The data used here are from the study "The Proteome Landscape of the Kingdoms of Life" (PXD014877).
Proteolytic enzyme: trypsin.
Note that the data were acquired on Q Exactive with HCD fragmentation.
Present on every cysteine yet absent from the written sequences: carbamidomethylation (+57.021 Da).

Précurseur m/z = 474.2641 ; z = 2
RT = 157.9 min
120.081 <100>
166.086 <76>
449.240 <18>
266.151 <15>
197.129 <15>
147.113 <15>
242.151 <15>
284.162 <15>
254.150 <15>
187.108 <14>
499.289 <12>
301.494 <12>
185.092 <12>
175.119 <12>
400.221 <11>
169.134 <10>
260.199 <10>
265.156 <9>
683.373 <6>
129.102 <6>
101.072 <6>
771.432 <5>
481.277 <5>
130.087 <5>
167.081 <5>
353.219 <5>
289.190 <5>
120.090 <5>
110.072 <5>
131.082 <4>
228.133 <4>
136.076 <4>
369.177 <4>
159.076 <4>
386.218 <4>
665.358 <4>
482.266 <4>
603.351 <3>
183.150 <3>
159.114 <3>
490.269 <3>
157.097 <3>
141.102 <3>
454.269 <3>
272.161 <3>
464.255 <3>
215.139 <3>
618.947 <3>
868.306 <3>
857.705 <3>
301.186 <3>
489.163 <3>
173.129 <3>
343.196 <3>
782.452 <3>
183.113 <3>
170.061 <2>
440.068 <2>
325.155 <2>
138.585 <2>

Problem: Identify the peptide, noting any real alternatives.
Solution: GTLQVPSVF
Probability: 99%
Other candidates: nothing close

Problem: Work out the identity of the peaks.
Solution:
166.086	y1+
265.156	y2+
449.240	y4+
159.076	b2+
272.161	b3+
400.221	b4+
499.289	b5+
683.373	b7+
254.150	b3-H2O+
481.277	b5-H2O+
482.266	b5-NH3+
665.358	b7-H2O+
131.082	a2+
157.097	internal PS-CO
159.114	internal SV-CO
167.081	internal PS-H2O
169.134	internal VP-CO
185.092	internal PS
187.108	internal SV
197.129	internal VP
215.139	internal TL
228.133	internal QV
242.151	internal LQ
266.151	internal VPS-H2O
284.162	internal VPS
343.196	internal TLQ
101.072	imm. Q
120.081	imm. F

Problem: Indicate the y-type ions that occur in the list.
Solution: y1, y2 and y4.

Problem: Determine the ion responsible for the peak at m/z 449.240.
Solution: mz=449.240; ion=y4+; description=the last 4 residues (PSVF), charge 1+